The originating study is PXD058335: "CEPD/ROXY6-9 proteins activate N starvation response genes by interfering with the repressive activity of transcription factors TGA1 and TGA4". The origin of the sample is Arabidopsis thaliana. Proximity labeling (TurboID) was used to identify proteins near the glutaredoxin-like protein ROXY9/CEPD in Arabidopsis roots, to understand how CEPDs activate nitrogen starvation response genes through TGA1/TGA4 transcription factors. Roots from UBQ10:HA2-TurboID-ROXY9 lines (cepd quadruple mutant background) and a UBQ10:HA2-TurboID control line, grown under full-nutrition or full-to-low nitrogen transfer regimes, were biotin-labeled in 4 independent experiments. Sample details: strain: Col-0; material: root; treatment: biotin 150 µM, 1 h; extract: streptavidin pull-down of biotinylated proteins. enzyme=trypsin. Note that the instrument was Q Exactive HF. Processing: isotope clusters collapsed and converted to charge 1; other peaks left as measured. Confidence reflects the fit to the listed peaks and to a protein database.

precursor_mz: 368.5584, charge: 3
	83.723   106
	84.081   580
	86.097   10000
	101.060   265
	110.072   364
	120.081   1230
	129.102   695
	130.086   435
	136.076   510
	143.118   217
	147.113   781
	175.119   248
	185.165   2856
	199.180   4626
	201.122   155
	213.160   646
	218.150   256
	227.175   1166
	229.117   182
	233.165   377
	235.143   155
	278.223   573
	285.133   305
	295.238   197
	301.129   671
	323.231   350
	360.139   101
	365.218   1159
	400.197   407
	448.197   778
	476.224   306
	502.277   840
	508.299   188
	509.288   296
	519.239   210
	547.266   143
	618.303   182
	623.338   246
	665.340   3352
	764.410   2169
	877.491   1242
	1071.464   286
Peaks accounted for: 147.11 [y1], 218.15 [y2], 365.22 [y3], 502.28 [y4], 665.34 [y5], 764.41 [y6], 877.49 [y7], 227.18 [b2], 129.10 [y1-H2O], 130.09 [y1-NH3], 201.12 [y2-NH3], 199.18 [a2], 185.17 [int(LV-CO)], 213.16 [int(LV)], 285.13 [int(HF)], 301.13 [int(YH)], 400.20 [int(VYH)], 448.20 [int(YHF)], 547.27 [int(VYHF)], 84.08 [imm K-NH3], 86.10 [imm L/I], 110.07 [imm H], 120.08 [imm F], 136.08 [imm Y]
Interpretation: LILVYHFAK - 99%
Molecular formula: C56H86N12O11
Calculated mass: 1102.6539 Da
Precursor error: -0.5 ppm
Precursor neutral mass: 1102.653 Da